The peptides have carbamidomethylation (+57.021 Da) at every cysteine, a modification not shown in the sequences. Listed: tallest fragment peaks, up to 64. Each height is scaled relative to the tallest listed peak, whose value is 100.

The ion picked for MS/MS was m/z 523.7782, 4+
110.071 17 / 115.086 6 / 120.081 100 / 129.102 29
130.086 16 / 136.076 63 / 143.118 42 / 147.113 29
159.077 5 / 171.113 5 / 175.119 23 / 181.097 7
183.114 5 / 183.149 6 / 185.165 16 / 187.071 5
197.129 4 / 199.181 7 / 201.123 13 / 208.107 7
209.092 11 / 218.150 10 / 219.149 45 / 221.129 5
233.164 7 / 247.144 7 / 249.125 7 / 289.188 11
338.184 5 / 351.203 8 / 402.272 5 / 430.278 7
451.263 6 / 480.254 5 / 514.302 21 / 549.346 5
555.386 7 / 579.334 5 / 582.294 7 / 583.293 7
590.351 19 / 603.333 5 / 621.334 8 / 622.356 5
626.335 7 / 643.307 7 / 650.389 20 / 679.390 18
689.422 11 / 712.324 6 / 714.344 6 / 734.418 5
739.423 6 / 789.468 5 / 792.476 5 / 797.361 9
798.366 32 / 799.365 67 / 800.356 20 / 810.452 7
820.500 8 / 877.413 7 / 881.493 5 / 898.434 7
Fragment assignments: 147.113 [y1], 622.356 [y5], 679.390 [y6], 792.476 [y7], 129.102 [y1-18], 130.086 [y1-17], 110.071 [imm H], 120.081 [imm F], 136.076 [imm Y]
Best match: KVVYENAYGEFIGPHQIK
Chance of being right: 0.60
Neutral mass: 2091.084 Da

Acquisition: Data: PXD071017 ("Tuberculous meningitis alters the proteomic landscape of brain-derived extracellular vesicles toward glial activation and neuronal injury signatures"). The origin of the sample is Oryctolagus cuniculus. Sample details: material: brain-derived extracellular vesicles. Proteins were proteolysed with trypsin. Acquisition instrument: Orbitrap Exploris 240.